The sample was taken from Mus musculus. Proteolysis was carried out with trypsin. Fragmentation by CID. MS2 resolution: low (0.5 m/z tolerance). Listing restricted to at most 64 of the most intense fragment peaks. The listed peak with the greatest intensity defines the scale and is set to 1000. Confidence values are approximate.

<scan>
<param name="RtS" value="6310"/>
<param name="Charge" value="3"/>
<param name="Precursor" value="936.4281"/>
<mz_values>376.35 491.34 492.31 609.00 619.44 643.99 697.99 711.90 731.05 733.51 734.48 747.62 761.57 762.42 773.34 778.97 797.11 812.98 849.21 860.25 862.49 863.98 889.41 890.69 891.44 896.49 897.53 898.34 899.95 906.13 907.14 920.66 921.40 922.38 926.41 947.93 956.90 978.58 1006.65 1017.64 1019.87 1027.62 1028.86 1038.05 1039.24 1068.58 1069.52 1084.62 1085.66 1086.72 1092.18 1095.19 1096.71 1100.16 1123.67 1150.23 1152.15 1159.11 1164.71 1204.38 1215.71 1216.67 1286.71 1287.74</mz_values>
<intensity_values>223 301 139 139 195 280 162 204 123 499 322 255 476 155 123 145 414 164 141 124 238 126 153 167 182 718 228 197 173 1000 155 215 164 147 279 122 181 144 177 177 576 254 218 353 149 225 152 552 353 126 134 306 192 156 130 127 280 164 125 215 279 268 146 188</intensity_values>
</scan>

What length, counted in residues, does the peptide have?
Peptide length = 23 residues.

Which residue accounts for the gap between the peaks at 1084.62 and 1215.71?
The interval measures 131.09 and matches methionine (M), residue mass 131.04.

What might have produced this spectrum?
VTYMVHDFEEGGGVAMGMYNQDK[+229.1629]
Chance of being right: 0.99

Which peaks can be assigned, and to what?
376.35,y1
491.34,y2
619.44,y3
733.51,y4
896.49,y5
1027.62,y6
1084.62,y7
1215.71,y8
1286.71,y9
643.99,y9++
778.97,y13++
711.90,b13++
761.57,b14++
797.11,b15++
862.49,b16++
1038.05,b19++
1095.19,b20++
1159.11,b21++
1150.23,b21-H2O++
897.53,y5 13C
1085.66,y7 13C

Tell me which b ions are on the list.
b13, b14, b15, b16, b19, b20 and b21.

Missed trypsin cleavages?
None present.